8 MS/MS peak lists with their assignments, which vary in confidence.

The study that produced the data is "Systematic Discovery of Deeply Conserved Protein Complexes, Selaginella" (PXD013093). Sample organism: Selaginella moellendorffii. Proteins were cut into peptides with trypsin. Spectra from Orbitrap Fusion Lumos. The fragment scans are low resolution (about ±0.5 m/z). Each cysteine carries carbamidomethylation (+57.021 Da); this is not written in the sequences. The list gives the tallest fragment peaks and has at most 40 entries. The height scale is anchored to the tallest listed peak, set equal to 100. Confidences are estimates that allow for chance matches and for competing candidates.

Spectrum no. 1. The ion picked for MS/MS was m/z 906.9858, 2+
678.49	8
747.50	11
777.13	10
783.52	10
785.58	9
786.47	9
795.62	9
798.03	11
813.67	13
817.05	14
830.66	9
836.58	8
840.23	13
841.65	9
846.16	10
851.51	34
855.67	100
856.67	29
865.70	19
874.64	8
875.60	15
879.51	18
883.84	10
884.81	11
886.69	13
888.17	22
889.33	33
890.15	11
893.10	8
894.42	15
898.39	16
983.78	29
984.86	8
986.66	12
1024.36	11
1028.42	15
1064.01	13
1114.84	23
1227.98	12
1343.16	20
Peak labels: y(8) (855.67), y(9) (983.78), y(8) iso1 (856.67), y(10) (1114.84), parent-H2O^2 (898.39), y(11) (1227.98), b(7) (830.66), y(14)^2 (785.58), y(9) iso1 (984.86)
Plausible peptides: {"NEQVDLMKPGVTVNLR": 0.90}
Calculated monoisotopic mass: 1811.9564 Da; Backbone bonds with an ion: 5 of 15; From protein: Single-stranded DNA binding protein Ssb-like OB fold domain-containing protein (SELMODRAFT_271333, D8S5Z5)

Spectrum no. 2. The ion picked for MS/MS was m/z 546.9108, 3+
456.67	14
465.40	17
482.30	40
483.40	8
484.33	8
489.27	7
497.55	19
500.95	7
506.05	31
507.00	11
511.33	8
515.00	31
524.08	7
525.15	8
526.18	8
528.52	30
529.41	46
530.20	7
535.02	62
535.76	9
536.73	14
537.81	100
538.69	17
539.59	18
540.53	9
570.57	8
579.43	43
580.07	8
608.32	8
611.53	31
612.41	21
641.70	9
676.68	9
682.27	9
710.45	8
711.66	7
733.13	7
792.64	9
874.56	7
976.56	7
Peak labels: b(11)^2 (579.43), y(4) (482.30), y(5) (611.53), b(10)^2 (515.00), b(10)-H2O^2 (506.05), b(9)^2 (465.40), y(12)^2 (676.68), b(11)-H2O^2 (570.57), y(6) (710.45), y(4) iso1 (483.40), b(14)^2 (733.13)
Plausible peptides: {"NATHAMDSTVEGSYR": 0.99}
Calculated monoisotopic mass: 1637.7104 Da; Backbone bonds with an ion: 5 of 14; From protein: Uncharacterized protein (SELMODRAFT_428388, D8T2M9)

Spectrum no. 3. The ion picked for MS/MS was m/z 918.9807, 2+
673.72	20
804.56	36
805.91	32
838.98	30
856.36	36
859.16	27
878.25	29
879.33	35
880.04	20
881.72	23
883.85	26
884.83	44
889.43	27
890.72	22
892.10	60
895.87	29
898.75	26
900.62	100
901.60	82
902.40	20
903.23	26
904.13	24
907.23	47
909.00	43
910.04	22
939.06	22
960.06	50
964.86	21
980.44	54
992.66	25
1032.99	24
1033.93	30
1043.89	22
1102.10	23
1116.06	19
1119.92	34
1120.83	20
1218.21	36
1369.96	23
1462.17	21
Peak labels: y(7) (804.56), y(10) (1119.92), b(8) (805.91), b(10) (1033.93), y(16)^2 (883.85), y(9) (1032.99), y(10) iso1 (1120.83), y(6) (673.72)
Plausible peptides: {"ASIEFGLSEVMNSIAIR": 0.90}
Calculated monoisotopic mass: 1835.9451 Da; Backbone bonds with an ion: 5 of 16

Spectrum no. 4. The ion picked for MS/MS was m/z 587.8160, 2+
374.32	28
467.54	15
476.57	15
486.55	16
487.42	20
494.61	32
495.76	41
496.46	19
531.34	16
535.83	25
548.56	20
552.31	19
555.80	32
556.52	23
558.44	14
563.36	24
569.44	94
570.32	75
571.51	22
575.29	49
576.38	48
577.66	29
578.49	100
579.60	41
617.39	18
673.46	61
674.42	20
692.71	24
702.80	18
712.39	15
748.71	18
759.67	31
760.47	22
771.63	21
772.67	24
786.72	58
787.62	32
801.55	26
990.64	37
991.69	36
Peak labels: y(6) (673.46), y(7) (786.72), y(9)^2 (495.76), y(9) (990.64), y(7) iso1 (787.62), y(3) (374.32), b(8) (801.55), y(6) iso1 (674.42), y(4) (487.42), b(6) (617.39), y(10)^2 (531.34), y(8)^2 (467.54), y(5) (558.44)
Plausible peptides: {"IAGM[Oxidation]IDALQAR": 0.99}
Calculated monoisotopic mass: 1173.6176 Da; Backbone bonds with an ion: 8 of 10; From protein: Mitochondrial import inner membrane translocase subunit (SELMODRAFT_117992, D8QP64)

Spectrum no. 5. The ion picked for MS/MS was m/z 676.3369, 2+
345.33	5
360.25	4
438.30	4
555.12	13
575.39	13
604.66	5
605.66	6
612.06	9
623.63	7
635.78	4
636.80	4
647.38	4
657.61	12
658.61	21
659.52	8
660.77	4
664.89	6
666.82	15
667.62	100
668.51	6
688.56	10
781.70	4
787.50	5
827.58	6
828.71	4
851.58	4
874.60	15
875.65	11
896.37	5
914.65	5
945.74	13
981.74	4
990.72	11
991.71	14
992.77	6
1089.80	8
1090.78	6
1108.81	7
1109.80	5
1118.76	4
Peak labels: parent-H2O^2 (667.62), y(8) (874.60), y(10)^2 (555.12), y(5) (575.39), y(9) (945.74), y(8) iso1 (875.65), y(6) (688.56), y(11)^2 (612.06), y(10) (1108.81), b(8) (914.65), y(7) (787.50), y(10) iso1 (1109.80), y(4) (438.30), b(10) (1118.76), b(6)-NH3 (647.38)
Plausible peptides: {"ENYASVLHGFSK": 0.99}
Calculated monoisotopic mass: 1350.6568 Da; Backbone bonds with an ion: 9 of 11; From protein: Cupin type-1 domain-containing protein (SELMODRAFT_159799, D8SZZ4)

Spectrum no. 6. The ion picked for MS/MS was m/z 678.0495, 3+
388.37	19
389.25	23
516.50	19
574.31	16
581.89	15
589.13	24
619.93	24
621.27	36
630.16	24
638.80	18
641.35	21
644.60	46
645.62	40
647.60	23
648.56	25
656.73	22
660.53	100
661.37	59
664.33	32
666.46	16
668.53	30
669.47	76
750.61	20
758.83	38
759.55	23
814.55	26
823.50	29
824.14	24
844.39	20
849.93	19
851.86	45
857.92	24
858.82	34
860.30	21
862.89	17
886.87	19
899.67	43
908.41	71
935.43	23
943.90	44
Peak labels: b(16)^2 (908.41), y(6) (644.60), b(15)^2 (851.86), b(17)^2 (943.90), b(13)^2 (758.83), b(5) (621.27), y(5) (516.50), y(4) (388.37), b(11)^2 (638.80), b(10)^2 (581.89)
Plausible peptides: {"YKETVDLALELLQQGLAK": 0.99}
Calculated monoisotopic mass: 2031.1252 Da; Backbone bonds with an ion: 9 of 17

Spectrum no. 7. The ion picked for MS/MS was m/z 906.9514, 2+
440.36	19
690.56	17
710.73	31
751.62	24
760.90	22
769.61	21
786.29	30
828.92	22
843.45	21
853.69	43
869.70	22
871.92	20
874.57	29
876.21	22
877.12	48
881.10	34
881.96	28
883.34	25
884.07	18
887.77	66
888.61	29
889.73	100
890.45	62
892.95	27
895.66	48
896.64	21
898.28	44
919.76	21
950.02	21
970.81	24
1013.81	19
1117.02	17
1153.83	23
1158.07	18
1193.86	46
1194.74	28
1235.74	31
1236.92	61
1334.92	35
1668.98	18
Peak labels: b(8) (895.66), parent-H2O^2 (898.28), y(12) (1334.92), y(11) (1235.74), b(8) iso1 (896.64), y(6) (690.56)
Plausible peptides: {"FIAFVSTEVETSEPEK": 0.70, "GRQQGEGSIGPSVGAQER": 0.10}
Different peptides fit this precursor.

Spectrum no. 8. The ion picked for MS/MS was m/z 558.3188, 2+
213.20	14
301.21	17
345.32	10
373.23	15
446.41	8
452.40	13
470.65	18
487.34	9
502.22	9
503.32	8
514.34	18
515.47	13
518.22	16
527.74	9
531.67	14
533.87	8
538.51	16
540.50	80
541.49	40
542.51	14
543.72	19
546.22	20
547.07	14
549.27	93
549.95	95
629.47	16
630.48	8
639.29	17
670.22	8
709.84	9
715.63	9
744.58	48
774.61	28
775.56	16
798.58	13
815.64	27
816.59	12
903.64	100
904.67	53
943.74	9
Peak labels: y(8) (903.64), parent-H2O^2 (549.27), y(8) iso1 (904.67), y(7) (774.61), y(7) iso1 (775.56), b(5)-H2O (538.51), b(2) (213.20), y(8)^2 (452.40), y(3) (345.32), y(9)^2 (502.22), y(4) (446.41)
Plausible peptides: {"LVETINTTPK": 0.98}
Calculated monoisotopic mass: 1114.6234 Da; Backbone bonds with an ion: 5 of 9